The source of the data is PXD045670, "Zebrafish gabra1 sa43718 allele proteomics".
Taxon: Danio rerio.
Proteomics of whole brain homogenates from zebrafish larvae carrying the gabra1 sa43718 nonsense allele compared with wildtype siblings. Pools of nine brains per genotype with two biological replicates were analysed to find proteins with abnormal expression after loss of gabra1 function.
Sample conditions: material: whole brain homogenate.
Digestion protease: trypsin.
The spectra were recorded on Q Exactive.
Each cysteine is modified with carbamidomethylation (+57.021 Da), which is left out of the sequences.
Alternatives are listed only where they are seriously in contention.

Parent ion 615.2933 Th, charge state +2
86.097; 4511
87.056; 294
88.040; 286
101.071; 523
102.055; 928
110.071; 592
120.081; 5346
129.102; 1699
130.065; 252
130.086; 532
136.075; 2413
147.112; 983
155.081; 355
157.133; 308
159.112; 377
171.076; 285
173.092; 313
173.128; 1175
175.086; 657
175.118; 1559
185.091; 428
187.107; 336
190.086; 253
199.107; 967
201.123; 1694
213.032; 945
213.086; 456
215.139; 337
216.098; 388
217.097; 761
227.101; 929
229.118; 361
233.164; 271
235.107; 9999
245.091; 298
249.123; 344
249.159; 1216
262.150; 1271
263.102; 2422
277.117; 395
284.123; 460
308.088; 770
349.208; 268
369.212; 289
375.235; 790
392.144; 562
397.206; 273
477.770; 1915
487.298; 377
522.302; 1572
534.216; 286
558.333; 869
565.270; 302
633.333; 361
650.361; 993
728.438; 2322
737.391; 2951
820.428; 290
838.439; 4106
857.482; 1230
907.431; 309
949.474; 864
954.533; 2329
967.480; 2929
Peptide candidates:
  DFETSQFLSR (confidence 0.99)
Modified residues: none
Formula: C54H80N14O19
Calculated mass: 1228.5724 Da
Explained intensity: 62%
Cleavages seen: 8 of 9
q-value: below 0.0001
Annotation:
| m/z | ion |
|---|---|
| 86.097 | L/I immonium |
| 88.040 | a1 |
| 101.071 | Q immonium |
| 102.055 | E immonium |
| 120.081 | F immonium |
| 173.128 | internal-LS-28 |
| 175.118 | y1 |
| 201.123 | internal-LS |
| 216.098 | internal-SQ |
| 235.107 | a2 |
| 245.091 | b2-18 |
| 249.123 | internal-FE-28 |
| 262.150 | y2 |
| 263.102 | b2 |
| 277.117 | internal-FE |
| 375.235 | y3 |
| 392.144 | b3 |
| 522.302 | y4 |
| 633.333 | y5-17 |
| 650.361 | y5 |
| 737.391 | y6 |
| 820.428 | y7-18 |
| 838.439 | y7 |
| 949.474 | y8-18 |
| 967.480 | y8 |
Likely interfering peptide: LYPEGLAQLAR, 2+, precursor 615.85. Ions: y4 487.298, y5 558.333, y7 728.438, y8 857.482, y9 954.533